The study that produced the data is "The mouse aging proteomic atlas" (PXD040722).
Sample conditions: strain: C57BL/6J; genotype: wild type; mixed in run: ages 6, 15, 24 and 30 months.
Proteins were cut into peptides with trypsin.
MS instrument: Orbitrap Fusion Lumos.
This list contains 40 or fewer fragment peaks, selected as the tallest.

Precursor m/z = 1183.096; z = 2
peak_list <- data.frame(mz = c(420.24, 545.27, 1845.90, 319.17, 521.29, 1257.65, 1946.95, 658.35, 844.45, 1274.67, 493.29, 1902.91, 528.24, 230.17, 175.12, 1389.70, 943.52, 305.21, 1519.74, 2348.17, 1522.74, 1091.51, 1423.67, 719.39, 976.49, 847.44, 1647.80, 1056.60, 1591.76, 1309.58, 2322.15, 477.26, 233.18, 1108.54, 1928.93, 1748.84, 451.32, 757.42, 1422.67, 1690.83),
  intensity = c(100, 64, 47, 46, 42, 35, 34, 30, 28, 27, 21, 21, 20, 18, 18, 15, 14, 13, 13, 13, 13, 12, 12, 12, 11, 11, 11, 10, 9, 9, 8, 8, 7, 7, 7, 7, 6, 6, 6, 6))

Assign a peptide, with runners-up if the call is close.
[+304.2071]-DTPTQEDW[+31.9898]LVSVLPEGSR - fairly confident

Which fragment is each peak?
y1 = 175.12, y3 = 319.17, y5 = 545.27, y6 = 658.35, y7 = 757.42, y8 = 844.45, y9 = 943.52, y10 = 1056.60, y11 = 1274.67, y12 = 1389.70, b1 = 420.24, b2 = 521.29, b4 = 719.39, b5 = 847.44, b6 = 976.49, b7 = 1091.51, b8 = 1309.58, b9 = 1422.67, y5-NH3 = 528.24, y11-NH3 = 1257.65, y17-NH3 = 1928.93, a2 = 493.29, whole tag = 305.21

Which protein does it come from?
Xaa-Pro aminopeptidase 1 (Xpnpep1, Q6P1B1), residues 99 to 116.

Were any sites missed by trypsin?
None present.

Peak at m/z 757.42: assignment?
For m/z 757.42, the assignment is y7: the last 7 residues (VLPEGSR), charge 1+.